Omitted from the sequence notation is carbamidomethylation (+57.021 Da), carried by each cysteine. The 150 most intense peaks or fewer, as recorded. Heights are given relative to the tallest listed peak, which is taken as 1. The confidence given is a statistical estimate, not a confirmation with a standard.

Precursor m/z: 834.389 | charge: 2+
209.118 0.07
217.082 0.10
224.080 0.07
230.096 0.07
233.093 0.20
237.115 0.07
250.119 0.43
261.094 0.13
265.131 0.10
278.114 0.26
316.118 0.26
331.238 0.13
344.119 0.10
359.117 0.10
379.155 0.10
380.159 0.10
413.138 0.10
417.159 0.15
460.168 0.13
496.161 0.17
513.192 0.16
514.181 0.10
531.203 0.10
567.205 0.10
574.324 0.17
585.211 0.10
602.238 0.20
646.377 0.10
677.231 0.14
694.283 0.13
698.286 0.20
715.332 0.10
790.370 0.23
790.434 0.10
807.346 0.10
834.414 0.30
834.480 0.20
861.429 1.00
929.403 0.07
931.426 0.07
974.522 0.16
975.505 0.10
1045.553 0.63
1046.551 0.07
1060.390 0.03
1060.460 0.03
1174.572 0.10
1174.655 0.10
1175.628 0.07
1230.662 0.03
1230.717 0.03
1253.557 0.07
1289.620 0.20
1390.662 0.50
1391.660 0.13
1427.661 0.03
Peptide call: NYTDEAIATDNEAIK
Probability: 99%
Molecular formula: C70H110N18O29; Calculated mass: 1666.7686 Da; Intensity explained: 52%; Cleavages seen: 8 of 14; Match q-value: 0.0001; Order not fixed by the main ion series: N1-Y2, A8-D10, N11-E12, A13-K15
Matched peaks:
| m/z | ion |
|---|---|
| 217.082 | TD internal |
| 250.119 | a2 |
| 278.114 | b2 |
| 331.238 | y3 |
| 359.117 | DNE internal |
| 379.155 | b3 |
| 417.159 | TDEA internal |
| 460.168 | TDNE internal |
| 574.324 | y5 |
| 677.231 | b6-NH3 |
| 807.346 | b7 |
| 861.429 | y8 |
| 974.522 | y9 |
| 1045.553 | y10 |
| 1046.551 | y10 M+1 |
| 1174.572 | y11 |
| 1289.620 | y12 |
| 1390.662 | y13 |
| 1391.660 | y13 M+1 |

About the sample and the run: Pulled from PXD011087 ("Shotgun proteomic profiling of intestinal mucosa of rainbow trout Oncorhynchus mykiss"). The origin of the sample is Oncorhynchus mykiss. Experimental condition: material: posterior intestinal mucosa; treatment: Yersinia ruckeri biotype 1 (CSF007-82) bath exposure; time: 3 days post exposure; extract: FASP tryptic digest. The proteins were cleaved with trypsin. Spectra from TripleTOF 5600.